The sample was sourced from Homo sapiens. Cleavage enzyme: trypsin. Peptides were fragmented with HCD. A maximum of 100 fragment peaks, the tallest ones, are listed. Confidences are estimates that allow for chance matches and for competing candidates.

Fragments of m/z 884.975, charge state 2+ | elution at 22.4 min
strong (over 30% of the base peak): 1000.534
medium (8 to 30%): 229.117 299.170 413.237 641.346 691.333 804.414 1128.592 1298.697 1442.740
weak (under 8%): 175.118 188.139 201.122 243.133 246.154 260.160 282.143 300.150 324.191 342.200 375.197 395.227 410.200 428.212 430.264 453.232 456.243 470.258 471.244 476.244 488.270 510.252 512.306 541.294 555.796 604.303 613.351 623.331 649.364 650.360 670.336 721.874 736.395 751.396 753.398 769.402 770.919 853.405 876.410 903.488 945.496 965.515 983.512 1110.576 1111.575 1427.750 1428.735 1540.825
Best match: EVLEK[Acetyl]QPVLSQTEAR
How sure: 99%
PTMs: acetylation on K5 | Monoisotopic mass: 1767.9367 Da | Intensity explained: 85% | Cleavages seen: 13 of 14 | Protein match: Proteasome subunit beta type-4 (PSMB4, P28070) | Taxon: Homo sapiens | Measured neutral mass: 1767.935 Da | Residues the ladder does not order: E1-V2
Annotated peaks: y(1) (175.118); a(2) (201.122); b(2) (229.117); LE internal (243.133); y(2) (246.154); K[Acetyl]Q internal (299.170); b(3)-18 (324.191); b(3) (342.200); y(3) (375.197); LEK[Acetyl]-18 internal (395.227); EK[Acetyl]Q-18 internal (410.200); LEK[Acetyl] internal (413.237); EK[Acetyl]Q internal (428.212); b(4)-18 (453.232); b(4) (471.244); y(4) (476.244); VLEK[Acetyl] internal (512.306); LEK[Acetyl]Q internal (541.294); y(10)-18^2 (555.796); y(5) (604.303); a(5) (613.351); b(5)-18 (623.331); b(5) (641.346); y(6) (691.333); b(6)-18 (751.396); b(13)-18^2 (753.398); b(6) (769.402); y(13)^2 (770.919); y(7) (804.414); y(8) (903.488); b(8) (965.515); y(9)-17 (983.512); y(9) (1000.534); y(10)-18 (1110.576); y(10)-17 (1111.575); y(10) (1128.592); y(11) (1298.697); y(12) (1427.750); y(13) (1540.825)